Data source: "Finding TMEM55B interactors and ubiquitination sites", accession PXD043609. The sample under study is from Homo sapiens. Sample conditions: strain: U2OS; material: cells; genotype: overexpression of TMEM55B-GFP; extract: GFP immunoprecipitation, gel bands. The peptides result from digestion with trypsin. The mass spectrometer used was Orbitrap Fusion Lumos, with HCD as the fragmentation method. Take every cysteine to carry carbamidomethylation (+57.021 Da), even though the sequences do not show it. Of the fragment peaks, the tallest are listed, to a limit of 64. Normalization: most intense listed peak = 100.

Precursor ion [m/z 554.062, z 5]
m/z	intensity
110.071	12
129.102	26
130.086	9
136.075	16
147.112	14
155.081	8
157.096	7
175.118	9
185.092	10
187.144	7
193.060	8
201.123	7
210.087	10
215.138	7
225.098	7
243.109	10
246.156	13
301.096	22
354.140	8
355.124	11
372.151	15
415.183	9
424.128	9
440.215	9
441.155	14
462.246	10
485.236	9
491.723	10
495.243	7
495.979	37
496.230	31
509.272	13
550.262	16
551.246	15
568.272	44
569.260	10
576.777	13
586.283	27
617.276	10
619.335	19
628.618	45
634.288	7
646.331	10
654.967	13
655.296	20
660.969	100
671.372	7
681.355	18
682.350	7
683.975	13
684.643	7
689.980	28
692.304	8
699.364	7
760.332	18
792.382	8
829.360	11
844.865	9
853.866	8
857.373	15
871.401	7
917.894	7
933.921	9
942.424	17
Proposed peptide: QNELTISPGLGHHDDYTQNHSFQK (confidence 99%)
Monoisotopic mass: 2765.2794 Da | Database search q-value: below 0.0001 | Organism: Homo sapiens | Observed mass: 2765.274 Da | Residues the ladder does not order: Q1-N2, G9-L10, G11-H12, H13-D14, T17-N19, S21-Q23
Fragment matches:
- y1, 147.112
- y4, 509.272
- y5, 646.331
- y8^2, 495.243
- y9^2, 576.777
- y10^2, 634.288
- y12^2, 760.332
- y14^2, 857.373
- y16^2, 942.424
- y16^3, 628.618
- y17^3, 660.969
- y18^3, 689.980
- b2, 243.109
- b3, 372.151
- b4, 485.236
- b5, 586.283
- b6, 699.364
- y1-H2O, 129.102
- y1-NH3, 130.086
- y7-NH3, 871.401
- b2-H2O, 225.098
- b3-H2O, 354.140
- b3-NH3, 355.124
- b5-H2O, 568.272
- b5-NH3, 569.260
- b6-H2O, 681.355
- a6, 671.372
- int PG, 155.081
- int SP-CO, 157.096
- int SP, 185.092
- int LT-CO, 187.144
- int IS, 201.123
- int LT, 215.138
- int PGLGH, 462.246
- H immonium, 110.071
- Y immonium, 136.075